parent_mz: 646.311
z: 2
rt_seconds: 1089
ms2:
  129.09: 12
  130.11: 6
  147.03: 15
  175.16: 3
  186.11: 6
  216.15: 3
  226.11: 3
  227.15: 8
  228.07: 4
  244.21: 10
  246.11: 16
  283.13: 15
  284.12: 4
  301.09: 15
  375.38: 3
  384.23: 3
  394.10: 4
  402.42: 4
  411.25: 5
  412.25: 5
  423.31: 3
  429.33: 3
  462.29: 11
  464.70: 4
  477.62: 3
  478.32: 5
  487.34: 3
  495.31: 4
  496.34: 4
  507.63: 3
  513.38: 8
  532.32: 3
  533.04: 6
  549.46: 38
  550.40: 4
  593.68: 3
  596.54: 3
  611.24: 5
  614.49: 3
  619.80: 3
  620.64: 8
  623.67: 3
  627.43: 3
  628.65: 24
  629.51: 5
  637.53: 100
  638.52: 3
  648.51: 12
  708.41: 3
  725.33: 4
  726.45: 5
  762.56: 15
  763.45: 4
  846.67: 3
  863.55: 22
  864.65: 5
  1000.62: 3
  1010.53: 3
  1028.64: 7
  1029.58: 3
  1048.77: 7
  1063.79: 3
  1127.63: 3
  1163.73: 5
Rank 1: QDGQTNVSSEVK [99%]
Mods: none; Explained intensity: 72%; Backbone bonds with an ion: 11 of 11; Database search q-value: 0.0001; Precursor neutral mass: 1290.607 Da
Annotation: parent-H2O++ 637.53; y5 549.46; y8 863.55; y2 246.11; b3 301.09; y7 762.56; y1 147.03; b3-H2O 283.13; y1-H2O 129.09; y6 648.51; y4 462.29; b2 244.21; b5-NH3 513.38; b2-NH3 227.15; b10-H2O 1028.64; y10 1048.77; b7-NH3 726.45; y8 iso1 864.65; y11 1163.73; b4-NH3 412.25; b4-H2O 411.25; b7-H2O 725.33; y5 iso1 550.40; y7 iso1 763.45; b6-NH3 627.43; b2-H2O 226.11; b11-H2O 1127.63; a2 216.15; y3 375.38; b4 429.33; y5-NH3 532.32

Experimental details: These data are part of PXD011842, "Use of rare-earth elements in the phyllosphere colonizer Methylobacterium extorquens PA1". Sampled organism(s): Methylorubrum extorquens PA1. Experimental condition: strain: PA1; material: bacterial cells. For digestion, trypsin was used. Recorded with HCD fragmentation (instrument: Orbitrap Fusion). MS2 resolution: low (0.5 m/z tolerance).